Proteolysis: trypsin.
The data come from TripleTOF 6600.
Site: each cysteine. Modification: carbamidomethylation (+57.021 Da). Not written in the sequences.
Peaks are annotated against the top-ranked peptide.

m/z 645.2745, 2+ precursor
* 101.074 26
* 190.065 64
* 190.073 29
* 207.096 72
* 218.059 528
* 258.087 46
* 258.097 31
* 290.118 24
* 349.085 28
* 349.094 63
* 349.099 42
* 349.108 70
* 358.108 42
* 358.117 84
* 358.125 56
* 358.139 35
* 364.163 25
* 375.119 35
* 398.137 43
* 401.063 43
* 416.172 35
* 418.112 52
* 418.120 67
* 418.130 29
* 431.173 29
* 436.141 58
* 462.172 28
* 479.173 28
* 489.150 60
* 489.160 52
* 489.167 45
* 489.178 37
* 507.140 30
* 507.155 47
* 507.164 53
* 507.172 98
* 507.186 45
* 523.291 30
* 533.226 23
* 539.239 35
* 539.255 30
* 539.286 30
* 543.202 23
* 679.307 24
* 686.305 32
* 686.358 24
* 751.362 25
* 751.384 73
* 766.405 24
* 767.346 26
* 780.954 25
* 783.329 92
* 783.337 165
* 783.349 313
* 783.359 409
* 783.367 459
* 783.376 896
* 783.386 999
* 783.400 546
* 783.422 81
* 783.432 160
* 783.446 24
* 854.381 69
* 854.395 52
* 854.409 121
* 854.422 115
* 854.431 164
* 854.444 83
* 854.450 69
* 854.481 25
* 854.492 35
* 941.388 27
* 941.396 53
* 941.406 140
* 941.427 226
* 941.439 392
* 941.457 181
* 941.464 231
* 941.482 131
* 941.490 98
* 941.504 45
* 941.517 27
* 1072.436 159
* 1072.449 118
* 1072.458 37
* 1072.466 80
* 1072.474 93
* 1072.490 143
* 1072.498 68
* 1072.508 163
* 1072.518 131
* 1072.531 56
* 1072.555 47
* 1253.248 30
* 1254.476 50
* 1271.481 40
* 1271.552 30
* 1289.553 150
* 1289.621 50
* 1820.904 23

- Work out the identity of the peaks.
  y4: 539.255
y6: 783.376
y7: 854.422
y8: 941.439
y9: 1072.490
b2: 218.059
b3: 349.099
b5: 507.172
b4-18: 418.120
b5-18: 489.160
a2: 190.065
a5: 479.173
int MSA: 290.118

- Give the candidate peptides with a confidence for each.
  * GCMSAPFYNSR	almost certain, 99%

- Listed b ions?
  b2, b3 and b5.

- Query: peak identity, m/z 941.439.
  For m/z 941.439, the assignment is y8: the last 8 residues (SAPFYNSR), charge 1+.